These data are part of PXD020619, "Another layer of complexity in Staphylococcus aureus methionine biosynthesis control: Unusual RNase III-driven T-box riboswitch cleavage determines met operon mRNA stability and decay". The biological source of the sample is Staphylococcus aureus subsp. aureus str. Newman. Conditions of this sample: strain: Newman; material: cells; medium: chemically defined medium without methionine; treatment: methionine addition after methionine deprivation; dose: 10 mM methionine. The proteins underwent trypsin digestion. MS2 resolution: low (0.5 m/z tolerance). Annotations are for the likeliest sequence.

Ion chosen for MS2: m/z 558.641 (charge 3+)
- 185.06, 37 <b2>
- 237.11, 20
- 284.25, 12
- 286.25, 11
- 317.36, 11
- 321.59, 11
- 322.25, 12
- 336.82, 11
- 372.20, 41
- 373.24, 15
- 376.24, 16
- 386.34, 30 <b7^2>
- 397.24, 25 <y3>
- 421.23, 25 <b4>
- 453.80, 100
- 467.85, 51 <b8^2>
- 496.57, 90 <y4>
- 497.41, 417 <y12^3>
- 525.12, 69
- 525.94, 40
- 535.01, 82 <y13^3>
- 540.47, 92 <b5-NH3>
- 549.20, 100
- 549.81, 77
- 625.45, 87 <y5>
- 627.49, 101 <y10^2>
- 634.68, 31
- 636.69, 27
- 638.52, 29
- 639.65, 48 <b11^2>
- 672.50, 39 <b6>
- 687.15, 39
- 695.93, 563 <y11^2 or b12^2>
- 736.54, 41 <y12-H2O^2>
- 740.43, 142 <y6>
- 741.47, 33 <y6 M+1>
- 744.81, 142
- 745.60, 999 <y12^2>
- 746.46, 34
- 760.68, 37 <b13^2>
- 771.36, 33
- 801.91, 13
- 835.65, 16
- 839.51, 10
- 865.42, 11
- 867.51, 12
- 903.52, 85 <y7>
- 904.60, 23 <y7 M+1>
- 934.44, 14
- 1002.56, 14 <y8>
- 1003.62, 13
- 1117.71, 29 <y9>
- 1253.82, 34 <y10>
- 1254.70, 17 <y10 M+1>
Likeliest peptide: AIVHK[Label:13C(6)15N(2)]DVYDEVLEK[Label:13C(6)15N(2)]
Confidence: confident
Mods: a heavy SILAC label on K5 and a heavy SILAC label on K14; Bond coverage: 11 of 13; Protein match: 1-pyrroline-5-carboxylate dehydrogenase (rocA, A6QK44); Residues: 326-339; Organism: Staphylococcus aureus; Observed mass: 1672.901 Da; Order not shown by the fragments: V3-H4, L12-E13